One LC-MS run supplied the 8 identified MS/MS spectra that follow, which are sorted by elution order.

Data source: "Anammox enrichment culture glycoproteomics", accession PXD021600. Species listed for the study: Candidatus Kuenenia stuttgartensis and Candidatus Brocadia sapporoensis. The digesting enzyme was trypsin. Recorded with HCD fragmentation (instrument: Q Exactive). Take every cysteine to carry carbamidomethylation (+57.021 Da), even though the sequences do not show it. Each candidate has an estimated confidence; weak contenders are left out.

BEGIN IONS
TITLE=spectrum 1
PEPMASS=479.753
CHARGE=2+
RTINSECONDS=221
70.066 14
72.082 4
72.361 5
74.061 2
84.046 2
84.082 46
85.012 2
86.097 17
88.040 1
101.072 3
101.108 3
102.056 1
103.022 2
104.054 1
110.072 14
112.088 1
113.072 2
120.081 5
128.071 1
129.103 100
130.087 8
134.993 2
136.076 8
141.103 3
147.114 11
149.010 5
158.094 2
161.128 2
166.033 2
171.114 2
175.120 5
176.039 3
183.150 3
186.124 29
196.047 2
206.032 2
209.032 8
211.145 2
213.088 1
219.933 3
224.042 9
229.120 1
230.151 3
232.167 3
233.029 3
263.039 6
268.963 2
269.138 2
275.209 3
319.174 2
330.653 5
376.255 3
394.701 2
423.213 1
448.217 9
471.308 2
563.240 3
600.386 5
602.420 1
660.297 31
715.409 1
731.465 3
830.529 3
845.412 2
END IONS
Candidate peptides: {"LGKPDESGR": "near certain, 99%"}
Formula: C39H67N13O15; Cleavages seen: 7 of 8; From protein: Putative NAD(P) oxidoreductase, FAD-containing subunit (KsCSTR_29670, Q1Q5P1)
Fragment ions:
- 70.066: imm P
- 84.046: imm E-H2O
- 84.082: imm K-NH3
- 86.097: imm L/I
- 88.040: imm D
- 101.108: imm K
- 102.056: imm E
- 112.088: imm R-NH3
- 158.094: y1-NH3
- 171.114: b2
- 175.120: y1
- 319.174: y3
- 330.653: y6 2+
- 394.701: y7 2+
- 423.213: y8 2+
- 448.217: y4
- 563.240: y5
- 660.297: y6
- 845.412: y8

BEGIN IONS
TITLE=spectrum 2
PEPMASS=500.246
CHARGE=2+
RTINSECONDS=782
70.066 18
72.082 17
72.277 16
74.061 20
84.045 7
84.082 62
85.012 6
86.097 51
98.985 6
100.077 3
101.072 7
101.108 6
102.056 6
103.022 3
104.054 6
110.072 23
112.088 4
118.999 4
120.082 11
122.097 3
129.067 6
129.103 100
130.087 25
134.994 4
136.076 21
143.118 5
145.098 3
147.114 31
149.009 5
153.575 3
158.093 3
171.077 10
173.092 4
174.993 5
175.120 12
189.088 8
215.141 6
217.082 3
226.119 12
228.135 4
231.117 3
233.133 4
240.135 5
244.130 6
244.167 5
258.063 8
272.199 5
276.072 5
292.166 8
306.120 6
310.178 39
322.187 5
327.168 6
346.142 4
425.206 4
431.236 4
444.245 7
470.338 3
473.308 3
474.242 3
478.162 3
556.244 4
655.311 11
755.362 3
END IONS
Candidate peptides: {"TDKVMDYK": "near certain, 99%"}
Formula: C43H70N10O15S; Cleavages seen: 6 of 7; From protein: Hypothetical (Triheme) protein (KsCSTR_28140, Q1Q0T9)
Fragment ions:
- 72.082: imm V
- 74.061: a1
- 84.082: imm K-NH3
- 101.108: imm K
- 104.054: imm M
- 129.103: y1-H2O
- 130.087: y1-NH3
- 136.076: imm Y
- 147.114: y1
- 189.088: a2
- 217.082: b2
- 292.166: y2-H2O
- 310.178: y2
- 327.168: b3-H2O
- 346.142: int. VMD
- 425.206: y3
- 444.245: b4
- 474.242: int. DKVM
- 556.244: y4
- 655.311: y5

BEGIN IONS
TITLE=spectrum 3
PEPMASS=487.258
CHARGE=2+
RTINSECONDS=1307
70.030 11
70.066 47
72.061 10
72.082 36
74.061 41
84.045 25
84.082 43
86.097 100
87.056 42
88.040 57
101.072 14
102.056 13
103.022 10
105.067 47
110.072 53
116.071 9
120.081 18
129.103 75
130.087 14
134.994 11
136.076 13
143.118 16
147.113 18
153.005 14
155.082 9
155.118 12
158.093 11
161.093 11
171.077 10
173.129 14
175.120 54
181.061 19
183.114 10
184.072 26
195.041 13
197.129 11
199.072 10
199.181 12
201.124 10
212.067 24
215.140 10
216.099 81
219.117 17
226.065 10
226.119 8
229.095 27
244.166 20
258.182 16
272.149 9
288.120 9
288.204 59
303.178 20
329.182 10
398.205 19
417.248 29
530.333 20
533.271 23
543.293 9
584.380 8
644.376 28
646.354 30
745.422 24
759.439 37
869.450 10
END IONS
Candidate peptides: {"NNTNIELR": "near certain, 99%"}
Formula: C39H68N14O15; Cleavages seen: 6 of 7; From protein: Exported protein (KsCSTR_21230, Q1Q303)
Fragment ions:
- 74.061: imm T
- 84.045: imm E-H2O
- 86.097: imm L/I
- 87.056: a1
- 102.056: imm E
- 158.093: y1-NH3
- 175.120: y1
- 212.067: b2-NH3
- 229.095: b2
- 288.204: y2
- 329.182: int. TNI
- 417.248: y3
- 530.333: y4
- 644.376: y5
- 745.422: y6

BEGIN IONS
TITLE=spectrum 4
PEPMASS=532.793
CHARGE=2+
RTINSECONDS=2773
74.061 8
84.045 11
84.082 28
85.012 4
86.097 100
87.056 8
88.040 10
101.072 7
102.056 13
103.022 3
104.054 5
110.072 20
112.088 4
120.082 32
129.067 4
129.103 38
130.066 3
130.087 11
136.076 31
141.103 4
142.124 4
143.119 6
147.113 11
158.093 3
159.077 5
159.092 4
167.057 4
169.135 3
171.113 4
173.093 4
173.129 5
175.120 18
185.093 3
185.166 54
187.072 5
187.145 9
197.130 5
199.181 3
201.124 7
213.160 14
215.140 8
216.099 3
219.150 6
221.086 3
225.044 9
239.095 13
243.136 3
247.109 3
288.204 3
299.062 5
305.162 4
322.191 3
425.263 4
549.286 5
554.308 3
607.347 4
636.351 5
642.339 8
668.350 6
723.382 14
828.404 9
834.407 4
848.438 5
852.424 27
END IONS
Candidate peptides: {"VIESGSGLFR": "near certain, 99%"}
Formula: C47H77N13O15; Cleavages seen: 5 of 9
Fragment ions:
- 84.045: imm E-H2O
- 86.097: imm L/I
- 102.056: imm E
- 112.088: imm R-NH3
- 120.082: imm F
- 143.119: int. GL-CO
- 158.093: y1-NH3
- 171.113: int. GL
- 175.120: y1
- 185.166: a2
- 213.160: b2
- 215.140: int. IE-CO
- 243.136: int. IE
- 305.162: y2-NH3
- 322.191: y2
- 636.351: y6
- 723.382: y7
- 834.407: y8-H2O
- 852.424: y8

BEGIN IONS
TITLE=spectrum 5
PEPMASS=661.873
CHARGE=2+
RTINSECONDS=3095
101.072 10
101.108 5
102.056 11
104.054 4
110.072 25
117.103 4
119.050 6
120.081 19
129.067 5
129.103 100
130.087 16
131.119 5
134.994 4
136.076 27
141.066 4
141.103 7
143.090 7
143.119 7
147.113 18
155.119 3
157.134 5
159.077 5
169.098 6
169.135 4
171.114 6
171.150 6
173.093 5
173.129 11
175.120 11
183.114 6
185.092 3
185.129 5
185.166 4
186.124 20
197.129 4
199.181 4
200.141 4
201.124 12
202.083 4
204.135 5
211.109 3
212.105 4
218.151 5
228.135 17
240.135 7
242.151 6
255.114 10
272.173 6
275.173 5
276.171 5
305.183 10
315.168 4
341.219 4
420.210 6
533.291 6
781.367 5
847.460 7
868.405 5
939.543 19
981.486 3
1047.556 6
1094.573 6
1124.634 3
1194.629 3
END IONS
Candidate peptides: {"KFTVSNIIDTGK": "near certain, 99%"}
Formula: C59H99N15O19; Cleavages seen: 8 of 11; From protein: SHSP domain-containing protein (KsCSTR_24870, Q1Q418)
Fragment ions:
- 101.108: a1
- 120.081: imm F
- 129.103: y1-H2O
- 130.087: y1-NH3
- 147.113: y1
- 186.124: y2-H2O
- 204.135: y2
- 276.171: b2
- 305.183: y3
- 420.210: y4
- 533.291: y5
- 847.460: y8
- 1047.556: y10
- 1194.629: y11

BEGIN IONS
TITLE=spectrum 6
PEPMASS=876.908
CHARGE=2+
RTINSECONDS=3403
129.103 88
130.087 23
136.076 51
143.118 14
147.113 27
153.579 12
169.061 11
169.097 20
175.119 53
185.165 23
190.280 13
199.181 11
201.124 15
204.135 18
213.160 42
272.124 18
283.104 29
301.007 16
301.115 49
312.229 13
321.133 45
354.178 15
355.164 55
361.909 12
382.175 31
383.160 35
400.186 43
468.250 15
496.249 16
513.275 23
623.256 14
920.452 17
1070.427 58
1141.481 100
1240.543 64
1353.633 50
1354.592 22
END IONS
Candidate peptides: {"QGDVIVAGENFGCGSSR": "very likely, 90%"}
Formula: C71H113N23O27S; Cleavages seen: 7 of 16; From protein: 3-isopropylmalate dehydratase small subunit (leuD, Q1Q105)
Fragment ions:
- 169.061: b2-NH3
- 175.119: y1
- 185.165: int. VI-CO
- 213.160: int. VI
- 272.124: int. GDV
- 283.104: b3-H2O
- 301.115: b3
- 312.229: int. VIV
- 382.175: b4-H2O
- 383.160: b4-NH3
- 400.186: b4
- 496.249: b5-NH3
- 513.275: b5
- 623.256: y6
- 1070.427: y10
- 1141.481: y11
- 1240.543: y12
- 1353.633: y13

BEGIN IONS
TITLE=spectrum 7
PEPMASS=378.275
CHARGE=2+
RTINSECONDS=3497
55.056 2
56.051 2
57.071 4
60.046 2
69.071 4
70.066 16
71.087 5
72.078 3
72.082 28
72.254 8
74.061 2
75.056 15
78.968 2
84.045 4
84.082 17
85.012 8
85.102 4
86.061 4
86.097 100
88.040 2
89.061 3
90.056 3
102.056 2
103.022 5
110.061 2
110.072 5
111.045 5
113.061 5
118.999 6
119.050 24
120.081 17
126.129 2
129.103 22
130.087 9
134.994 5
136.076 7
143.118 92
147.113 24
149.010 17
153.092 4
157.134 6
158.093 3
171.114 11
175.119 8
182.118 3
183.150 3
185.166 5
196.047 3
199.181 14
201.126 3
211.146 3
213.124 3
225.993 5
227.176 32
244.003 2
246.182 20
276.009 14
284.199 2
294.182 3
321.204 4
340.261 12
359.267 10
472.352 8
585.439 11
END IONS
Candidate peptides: {"GILLLVK": "very likely, 95%"}
Formula: C37H70N8O8; Cleavages seen: 5 of 6; From protein: Probable periplasmic serine endoprotease DegP-like (degP, Q1Q2D9)
Fragment ions:
- 72.082: imm V
- 84.082: imm K-NH3
- 86.097: imm L/I
- 129.103: y1-H2O
- 130.087: y1-NH3
- 143.118: a2
- 147.113: y1
- 171.114: b2
- 199.181: int. IL-CO
- 227.176: int. IL
- 246.182: y2
- 284.199: b3
- 340.261: int. ILL
- 359.267: y3
- 472.352: y4
- 585.439: y5

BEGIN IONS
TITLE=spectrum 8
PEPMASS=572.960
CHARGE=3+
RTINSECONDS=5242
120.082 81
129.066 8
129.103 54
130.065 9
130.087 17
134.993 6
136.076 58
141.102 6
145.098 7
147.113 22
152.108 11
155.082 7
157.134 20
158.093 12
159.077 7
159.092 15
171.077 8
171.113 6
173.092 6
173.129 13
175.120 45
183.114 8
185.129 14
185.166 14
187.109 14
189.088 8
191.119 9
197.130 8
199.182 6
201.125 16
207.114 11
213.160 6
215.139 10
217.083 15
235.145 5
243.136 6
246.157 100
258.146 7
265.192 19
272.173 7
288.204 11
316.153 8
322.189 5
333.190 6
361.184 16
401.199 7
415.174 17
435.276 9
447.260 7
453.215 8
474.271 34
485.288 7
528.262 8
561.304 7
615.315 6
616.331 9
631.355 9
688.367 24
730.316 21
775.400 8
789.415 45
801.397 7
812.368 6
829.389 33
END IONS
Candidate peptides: {"YNHLSDVVTDVLDAR": "near certain, 99%"}
Formula: C74H117N21O26; Cleavages seen: 10 of 14; From protein: Putative nitric oxide detoxifying norVW flavorubredoxin (norVW, Q1Q1M6)
Fragment ions:
- 136.076: imm Y
- 158.093: y1-NH3
- 173.129: int. LS-CO
- 175.120: y1
- 183.114: int. LS-H2O
- 185.166: int. VL-CO
- 189.088: int. TD-CO
- 201.125: int. LS
- 213.160: int. VL
- 217.083: int. TD
- 246.157: y2
- 316.153: int. LSD
- 361.184: y3
- 415.174: b3
- 453.215: int. HLSD
- 474.271: y4
- 528.262: b4
- 688.367: y6
- 730.316: b6
- 789.415: y7
- 801.397: a7
- 812.368: b7-NH3
- 829.389: b7